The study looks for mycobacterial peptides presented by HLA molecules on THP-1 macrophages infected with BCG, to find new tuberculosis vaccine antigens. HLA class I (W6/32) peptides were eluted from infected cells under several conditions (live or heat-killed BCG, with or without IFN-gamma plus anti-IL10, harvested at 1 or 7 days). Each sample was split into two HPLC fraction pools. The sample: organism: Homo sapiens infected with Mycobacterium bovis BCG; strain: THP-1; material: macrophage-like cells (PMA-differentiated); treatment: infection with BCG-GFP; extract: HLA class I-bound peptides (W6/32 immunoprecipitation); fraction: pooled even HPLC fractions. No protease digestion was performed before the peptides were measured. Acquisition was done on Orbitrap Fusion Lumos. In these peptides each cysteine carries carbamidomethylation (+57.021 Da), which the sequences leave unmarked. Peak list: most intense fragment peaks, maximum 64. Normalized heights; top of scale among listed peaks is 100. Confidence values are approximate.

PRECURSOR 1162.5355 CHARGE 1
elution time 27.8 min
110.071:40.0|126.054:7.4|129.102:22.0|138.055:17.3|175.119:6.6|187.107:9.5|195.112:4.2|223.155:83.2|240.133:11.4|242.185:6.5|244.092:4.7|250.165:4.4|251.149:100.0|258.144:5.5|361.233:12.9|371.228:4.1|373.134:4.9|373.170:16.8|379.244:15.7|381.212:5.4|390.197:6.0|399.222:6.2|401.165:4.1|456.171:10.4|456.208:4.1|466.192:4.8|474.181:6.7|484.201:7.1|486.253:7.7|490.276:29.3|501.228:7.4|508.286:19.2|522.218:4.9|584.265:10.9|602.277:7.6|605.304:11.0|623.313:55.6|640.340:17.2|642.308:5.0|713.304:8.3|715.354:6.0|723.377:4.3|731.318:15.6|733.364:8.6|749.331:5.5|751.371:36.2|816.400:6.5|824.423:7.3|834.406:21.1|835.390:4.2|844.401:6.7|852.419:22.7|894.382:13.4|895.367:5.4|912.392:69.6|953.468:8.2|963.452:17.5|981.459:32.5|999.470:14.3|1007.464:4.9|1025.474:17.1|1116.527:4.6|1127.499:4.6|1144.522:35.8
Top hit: HLKEDQTEY [secure]
Modified residues: none
Chemical formula: C50H75N13O19
Calculated monoisotopic mass: 1161.5302 Da
Intensity explained: 75%
Cleavages seen: 8 of 8
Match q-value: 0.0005
Residues whose order the peaks leave open: none
Peak labels:
912.392: y7
1025.474: y8 +L
251.149: b2 +HL
379.244: b3 +K
508.286: b4 +E
623.313: b5 +D
751.371: b6 +Q
852.419: b7 +T
981.459: b8 +E
522.218: y4-H2O
894.382: y7-H2O
895.367: y7-NH3
1007.464: y8-H2O
490.276: b4-H2O
605.304: b5-H2O
733.364: b6-H2O
834.406: b7-H2O
835.390: b7-NH3
963.452: b8-H2O
223.155: a2
723.377: a6
824.423: a7
953.468: a8
1144.522: prec-H2O
240.133: int. KE-H2O
242.185: int. LK
244.092: int. DQ
258.144: int. KE
371.228: int. LKE
373.134: int. EDQ
373.170: int. KED
474.181: int. EDQT
486.253: int. LKED
501.228: int. KEDQ
110.071: immonium H